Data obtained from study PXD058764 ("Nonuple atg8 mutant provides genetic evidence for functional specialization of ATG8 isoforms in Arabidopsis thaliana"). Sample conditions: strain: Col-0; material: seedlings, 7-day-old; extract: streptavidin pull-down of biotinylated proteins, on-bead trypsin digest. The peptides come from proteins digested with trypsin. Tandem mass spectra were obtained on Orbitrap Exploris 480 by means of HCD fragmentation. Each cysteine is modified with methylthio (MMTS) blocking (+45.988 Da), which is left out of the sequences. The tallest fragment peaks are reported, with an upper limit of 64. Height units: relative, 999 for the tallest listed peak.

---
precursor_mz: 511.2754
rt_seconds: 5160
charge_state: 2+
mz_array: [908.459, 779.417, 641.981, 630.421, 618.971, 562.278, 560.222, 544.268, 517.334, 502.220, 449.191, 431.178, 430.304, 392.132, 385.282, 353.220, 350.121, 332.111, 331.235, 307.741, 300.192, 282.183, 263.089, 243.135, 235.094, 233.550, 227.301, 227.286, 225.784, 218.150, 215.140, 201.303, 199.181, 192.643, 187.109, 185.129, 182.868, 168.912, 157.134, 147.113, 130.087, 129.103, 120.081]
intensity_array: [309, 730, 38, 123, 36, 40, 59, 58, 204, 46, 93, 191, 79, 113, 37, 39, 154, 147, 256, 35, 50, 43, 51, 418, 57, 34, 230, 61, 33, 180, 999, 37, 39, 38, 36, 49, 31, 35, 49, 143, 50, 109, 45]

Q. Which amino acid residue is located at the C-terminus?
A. Residue: lysine (K).

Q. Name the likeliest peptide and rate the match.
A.
1. LECLSVLAK (almost certain)

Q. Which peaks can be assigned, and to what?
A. y1-H2O+ = 129.103, y1-NH3+ = 130.087, y1+ = 147.113, int LA-CO = 157.134, int LA = 185.129, int SV = 187.109, a2+ = 215.140, y2+ = 218.150, int CL-CO = 235.094, b2+ = 243.135, int CL = 263.089, int LSV-H2O = 282.183, int LSV = 300.192, y3+ = 331.235, int CLS-H2O = 332.111, int CLS = 350.121, b3+ = 392.132, y4+ = 430.304, int CLSV = 449.191, y5+ = 517.334, y6+ = 630.421, y7+ = 779.417, y8+ = 908.459

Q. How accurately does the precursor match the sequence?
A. Error +1.4 ppm vs. calculated m/z 511.2747.

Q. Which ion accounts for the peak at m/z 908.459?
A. For m/z 908.459, the assignment is y8+: the last 8 residues (ECLSVLAK), charge 1+.

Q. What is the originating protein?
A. (thale cress) hypothetical protein (AT9943_LOCUS23186, A0A7G2FN03), residues 713 to 721; it is shared, with other genes numbering 5.

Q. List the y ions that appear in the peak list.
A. y1, y2, y3, y4, y5, y6, y7 and y8.